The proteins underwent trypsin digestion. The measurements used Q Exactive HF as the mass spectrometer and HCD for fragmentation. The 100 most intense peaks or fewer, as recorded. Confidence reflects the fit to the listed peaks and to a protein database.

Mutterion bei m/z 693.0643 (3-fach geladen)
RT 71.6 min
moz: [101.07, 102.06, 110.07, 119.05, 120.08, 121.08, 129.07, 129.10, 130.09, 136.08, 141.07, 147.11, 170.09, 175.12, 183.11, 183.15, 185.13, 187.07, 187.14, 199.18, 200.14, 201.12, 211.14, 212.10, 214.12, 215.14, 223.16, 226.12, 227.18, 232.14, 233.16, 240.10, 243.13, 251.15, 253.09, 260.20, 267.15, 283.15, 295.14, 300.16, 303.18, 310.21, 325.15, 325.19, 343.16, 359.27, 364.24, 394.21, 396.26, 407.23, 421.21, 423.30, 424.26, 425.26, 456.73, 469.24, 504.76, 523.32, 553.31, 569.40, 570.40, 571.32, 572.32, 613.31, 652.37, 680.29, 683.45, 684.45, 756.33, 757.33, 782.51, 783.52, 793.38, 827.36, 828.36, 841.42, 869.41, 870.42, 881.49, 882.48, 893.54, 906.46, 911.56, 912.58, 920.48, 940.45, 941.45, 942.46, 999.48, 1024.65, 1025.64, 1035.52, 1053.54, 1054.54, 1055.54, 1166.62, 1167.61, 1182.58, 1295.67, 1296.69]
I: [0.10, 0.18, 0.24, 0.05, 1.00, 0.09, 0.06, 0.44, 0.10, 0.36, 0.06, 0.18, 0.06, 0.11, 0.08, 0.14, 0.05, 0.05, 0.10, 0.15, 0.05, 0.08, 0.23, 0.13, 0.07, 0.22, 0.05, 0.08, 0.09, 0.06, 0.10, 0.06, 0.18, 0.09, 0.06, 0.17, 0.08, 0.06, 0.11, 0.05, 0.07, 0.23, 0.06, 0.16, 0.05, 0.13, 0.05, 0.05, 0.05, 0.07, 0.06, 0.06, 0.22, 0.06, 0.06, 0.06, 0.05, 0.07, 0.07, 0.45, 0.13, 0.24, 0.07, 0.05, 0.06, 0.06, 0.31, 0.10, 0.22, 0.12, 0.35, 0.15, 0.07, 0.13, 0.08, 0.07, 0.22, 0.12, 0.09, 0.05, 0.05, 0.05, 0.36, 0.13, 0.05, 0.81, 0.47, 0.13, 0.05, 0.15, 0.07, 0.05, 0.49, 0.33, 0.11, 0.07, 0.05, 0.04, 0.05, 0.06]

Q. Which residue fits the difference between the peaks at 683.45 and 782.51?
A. For a gap of 99.06, the match is valine (V), with residue mass 99.07.

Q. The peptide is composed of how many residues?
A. A total of 18 residues.

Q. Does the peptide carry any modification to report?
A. No, none to report.

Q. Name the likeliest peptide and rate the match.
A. LFQDHDLALLEVNPLVIK, almost certain, 99%

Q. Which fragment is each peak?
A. y1 147.11, y2 260.20, y3 359.27, y5 569.40, y6 683.45, y7 782.51, y8 911.56, y9 1024.65, b6 756.33, b7 869.41, b8 940.45, b9 1053.54, b10 1166.62, b11 1295.67, y1-H2O 129.10, y1-NH3 130.09, y8-H2O 893.54, b9-H2O 1035.52, a2 233.16, a7 841.42, PL-CO internal 183.15, LA internal 185.13, LL-CO internal 199.18, PL internal 211.14, NP internal 212.10, VN internal 214.12, LE-CO internal 215.14, LL internal 227.18, LE internal 243.13, DH internal 253.09, DLA internal 300.16, PLV internal 310.21, EVN-H2O internal 325.15, NPL internal 325.19, EVN internal 343.16, PLVI internal 423.30, VNPL internal 424.26, Q immonium 101.07, E immonium 102.06, H immonium 110.07, F immonium 120.08, F immonium isotope 121.08, VNPL internal isotope 425.26, y5 isotope 570.40, y6 isotope 684.45, b6 isotope 757.33, y7 isotope 783.52, b7 isotope 870.42, b8 isotope 941.45, b8 2nd isotope 942.46, b9 isotope 1054.54, b9 2nd isotope 1055.54